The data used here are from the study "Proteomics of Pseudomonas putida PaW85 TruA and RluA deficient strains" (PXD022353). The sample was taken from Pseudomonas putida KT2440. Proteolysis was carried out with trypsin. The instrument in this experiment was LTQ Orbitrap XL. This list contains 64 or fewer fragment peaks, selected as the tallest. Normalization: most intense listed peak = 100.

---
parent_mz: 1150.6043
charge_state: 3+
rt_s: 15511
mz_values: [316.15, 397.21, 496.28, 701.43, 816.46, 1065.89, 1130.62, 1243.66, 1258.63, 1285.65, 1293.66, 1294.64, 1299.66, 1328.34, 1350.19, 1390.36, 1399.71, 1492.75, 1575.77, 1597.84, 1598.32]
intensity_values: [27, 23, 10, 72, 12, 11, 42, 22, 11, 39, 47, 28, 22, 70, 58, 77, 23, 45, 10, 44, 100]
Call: ALAPLGEVIALDRQGAEGLC[Carbamidomethyl]GDLSNLDGLAATIR
Confidence: 0.90
PTMs: carbamidomethylation on C20
Molecular formula: C147H249N43O50S
Mass error: -2.1 ppm
Share of listed intensity explained: 65%
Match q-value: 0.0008
Protein match: dTDP-4-dehydrorhamnose reductase (rfbD, Q88LZ2)
Protein positions: 19-52
Precursor neutral mass: 3448.791 Da
Fragment ions:
316.15 → int. DLS
397.21 → int. PLGE
496.28 → int. PLGEV
701.43 → y7
816.46 → y8
1130.62 → y11
1293.66 → y25^2
1350.19 → y26^2
1399.71 → y27^2
1492.75 → y29^2
1575.77 → y15
1597.84 → y31^2
1598.32 → y31^2 isotope